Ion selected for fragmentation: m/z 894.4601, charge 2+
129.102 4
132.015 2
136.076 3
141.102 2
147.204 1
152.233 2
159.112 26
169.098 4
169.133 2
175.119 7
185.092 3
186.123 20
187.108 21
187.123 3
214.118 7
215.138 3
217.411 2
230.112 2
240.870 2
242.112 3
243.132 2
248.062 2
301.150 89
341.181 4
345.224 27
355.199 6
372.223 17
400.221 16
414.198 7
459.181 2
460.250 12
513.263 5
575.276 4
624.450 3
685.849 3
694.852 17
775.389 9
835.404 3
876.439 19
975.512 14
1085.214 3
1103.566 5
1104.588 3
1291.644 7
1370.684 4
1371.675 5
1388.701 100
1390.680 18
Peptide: SVNVPSTQVTSIDN[Deamidated]GLR
Estimated probability: 0.99
Matched intensity: 85%
Cleavages seen: 12 of 16
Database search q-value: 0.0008
From protein: Mitochondrial-processing peptidase subunit beta-like (LOC103504947, A0A1S4ET77)
Taxon: Diaphorina citri
Order not shown by the fragments: S1-V2, S6-T7, S11-I12, G15-L16
Peak assignments: {"159.112": "a2", "169.098": "b2-H2O", "175.119": "y1", "185.092": "internal PS", "186.123": "internal VN-CO", "187.108": "b2", "214.118": "internal VN", "230.112": "internal TQ", "301.150": "b3", "345.224": "y3", "372.223": "a4", "400.221": "b4", "414.198": "internal PSTQ", "460.250": "y4", "513.263": "internal PSTQV", "575.276": "y5", "685.849": "y13-H2O++", "694.852": "y13++", "775.389": "y7", "876.439": "y8", "975.512": "y9", "1103.566": "y10", "1291.644": "y12", "1370.684": "y13-H2O", "1371.675": "y13-NH3", "1388.701": "y13"}

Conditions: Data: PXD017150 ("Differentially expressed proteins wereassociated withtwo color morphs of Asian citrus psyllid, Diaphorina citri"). The sample was taken from Diaphorina citri. Protease used: trypsin. For these measurements the instrument was Q Exactive.